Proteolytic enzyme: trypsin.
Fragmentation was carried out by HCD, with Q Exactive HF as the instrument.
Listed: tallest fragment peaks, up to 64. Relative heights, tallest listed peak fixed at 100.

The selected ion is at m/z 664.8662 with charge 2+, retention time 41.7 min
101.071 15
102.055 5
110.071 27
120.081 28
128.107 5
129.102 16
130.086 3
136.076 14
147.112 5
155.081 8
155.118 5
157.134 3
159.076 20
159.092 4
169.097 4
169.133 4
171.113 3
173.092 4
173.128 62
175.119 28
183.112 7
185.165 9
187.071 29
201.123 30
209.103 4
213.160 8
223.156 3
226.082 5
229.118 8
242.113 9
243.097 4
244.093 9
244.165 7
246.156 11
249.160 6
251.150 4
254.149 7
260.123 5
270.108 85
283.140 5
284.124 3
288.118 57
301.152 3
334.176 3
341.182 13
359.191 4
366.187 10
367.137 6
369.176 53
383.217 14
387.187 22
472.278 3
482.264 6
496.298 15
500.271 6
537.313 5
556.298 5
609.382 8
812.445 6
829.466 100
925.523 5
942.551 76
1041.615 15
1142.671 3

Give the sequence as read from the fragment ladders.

Precursor neutral mass is 1327.718 Da (m/z 664.8662, charge state 2+).

From a start of water plus a proton (19.018), the y ions read from the C-terminal end:
y1 175.119: +156.101 = R
y2 246.156: +71.037 = A
y3 383.217: +137.061 = H
y4 496.298: +113.081 = L/I
y5 609.382: +113.084 = L/I
y7 829.466: +220.084 = a gap (could be G + Y, in either order)
y8 942.551: +113.085 = L/I
y9 1041.615: +99.064 = V
y10 1142.671: +101.056 = T
Spacing between the final y ion and MH+: 186.05 = a gap (could be A + D, or E + G, in either order)

b ions, from the N-terminus, starting at a proton (1.007):
b? 187.071: +186.064 = a gap (could be W, or A + D, or E + G, in either order)
b? 288.118: +101.047 = T
b? 387.187: +99.069 = V
b? 500.271: +113.084 = L/I

Result: (186.064 Da)TVL(220.084 Da)LLHAR, incomplete where a mass is shown. Each L may be isoleucine.

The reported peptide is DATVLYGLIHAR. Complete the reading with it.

186.064 = DA (calculated 186.064)
220.084 = YG (calculated 220.085)
Calculated mass 1327.725 Da; observed 1327.718 Da.

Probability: 0.90
Peak identities: 175.12 y1 | 246.16 y2 | 383.22 y3 | 496.30 y4 | 609.38 y5 | 829.47 y7 | 942.55 y8 | 1041.62 y9 | 1142.67 y10 | 187.07 b2 | 288.12 b3 | 387.19 b4 | 500.27 b5 | 366.19 y3-NH3 | 812.45 y7-NH3 | 925.52 y8-NH3 | 270.11 b3-H2O | 369.18 b4-H2O | 482.26 b5-H2O | 159.08 a2 | 260.12 a3 | 359.19 a4 | 472.28 a5 | 155.08 AT-H2O internal | 171.11 GL internal | 173.09 AT internal | 173.13 TV-CO internal | 183.11 TV-H2O internal | 185.17 VL-CO internal | 201.12 TV internal | 209.10 HA internal | 213.16 VL internal | 223.16 IH-CO internal | 251.15 IH internal | 334.18 LYG internal | 110.07 imm H | 136.08 imm Y